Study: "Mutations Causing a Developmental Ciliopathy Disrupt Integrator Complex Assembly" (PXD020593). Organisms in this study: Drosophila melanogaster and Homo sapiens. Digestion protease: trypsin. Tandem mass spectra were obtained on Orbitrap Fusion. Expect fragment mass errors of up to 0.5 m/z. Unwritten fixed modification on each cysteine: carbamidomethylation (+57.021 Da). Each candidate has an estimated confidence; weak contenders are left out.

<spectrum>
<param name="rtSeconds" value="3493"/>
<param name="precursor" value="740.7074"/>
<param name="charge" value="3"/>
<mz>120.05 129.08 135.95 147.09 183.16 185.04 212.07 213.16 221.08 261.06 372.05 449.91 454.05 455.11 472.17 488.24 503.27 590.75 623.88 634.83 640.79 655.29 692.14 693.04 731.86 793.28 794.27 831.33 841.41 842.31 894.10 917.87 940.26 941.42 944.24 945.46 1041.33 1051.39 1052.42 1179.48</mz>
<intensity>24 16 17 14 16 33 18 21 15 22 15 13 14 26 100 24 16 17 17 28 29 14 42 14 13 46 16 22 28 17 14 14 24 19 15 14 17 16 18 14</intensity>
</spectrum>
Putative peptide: LVDAFHGTPLQTFTGYPNNK (0.99)
Modifications: none
Calculated monoisotopic mass: 2219.1011 Da
Precursor error: -0.3 ppm
Matched intensity: 66%
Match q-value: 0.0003
Protein match: WD repeat-containing protein 82 (Wdr82, Q9VLN1)
Residues: 222-241
Organism: Drosophila melanogaster
Neutral mass: 2219.100 Da
Fragment annotation: 147.09 is y1, 261.06 is y2, 472.17 is y4, 692.14 is y6, 793.28 is y7, 940.26 is y8, 1041.33 is y9, 213.16 is b2, 841.41 is b8, 1051.39 is b10, 1179.48 is b11, 590.75 is b11^2, 640.79 is b12^2, 454.05 is y4-H2O, 455.11 is y4-NH3, 731.86 is y13-H2O^2, 185.04 is a2, 655.29 is a6, 120.05 is imm F, 135.95 is imm Y, 693.04 is y6 iso1, 794.27 is y7 iso1, 842.31 is b8 iso1